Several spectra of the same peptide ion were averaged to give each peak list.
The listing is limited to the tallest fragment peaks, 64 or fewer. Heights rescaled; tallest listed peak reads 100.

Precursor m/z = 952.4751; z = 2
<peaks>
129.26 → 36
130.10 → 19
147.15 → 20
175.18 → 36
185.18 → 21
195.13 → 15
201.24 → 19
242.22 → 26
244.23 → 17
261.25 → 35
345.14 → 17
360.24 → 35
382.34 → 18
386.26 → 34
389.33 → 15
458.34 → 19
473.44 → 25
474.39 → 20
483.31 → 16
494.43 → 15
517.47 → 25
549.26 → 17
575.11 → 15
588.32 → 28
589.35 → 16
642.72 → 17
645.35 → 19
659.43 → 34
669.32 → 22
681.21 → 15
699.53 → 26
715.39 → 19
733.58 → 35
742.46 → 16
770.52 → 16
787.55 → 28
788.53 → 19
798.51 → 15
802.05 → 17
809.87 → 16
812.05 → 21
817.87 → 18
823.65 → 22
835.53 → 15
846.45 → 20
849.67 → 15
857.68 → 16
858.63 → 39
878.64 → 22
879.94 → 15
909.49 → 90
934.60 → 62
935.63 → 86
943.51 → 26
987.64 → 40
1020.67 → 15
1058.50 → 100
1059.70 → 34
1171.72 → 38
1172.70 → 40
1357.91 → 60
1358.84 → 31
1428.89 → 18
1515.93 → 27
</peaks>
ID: LAGM(+15.99)SAGEIAEAQADIVNK
Reliability: 99%
Elemental formula: C79H134N22O30S
Monoisotopic mass: 1902.9357 Da
Matched intensity: 47%
Order not fixed by the main ion series: L1-A2, G7-E8
Identified fragments: 129.26: y1-H2O, 147.15: y1, 185.18: b2, 242.22: b3, 244.23: y2-NH3, 261.25: y2, 360.24: y3, 389.33: b4, 458.34: b5-H2O, 473.44: y4, 494.43: y9²⁺, 588.32: y5, 659.43: y6, 715.39: b8-H2O, 733.58: b8, 770.52: y7-NH3, 787.55: y7, 846.45: b9, 858.63: y8, 943.51: p-H2O²⁺, 987.64: y9, 1058.50: y10, 1171.72: y11, 1357.91: y13, 1358.84: y13+i, 1428.89: y14, 1515.93: y15

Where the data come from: The analysed material came from Zea mays. Peptides were fragmented with HCD. Expect fragment mass errors of up to 0.5 m/z.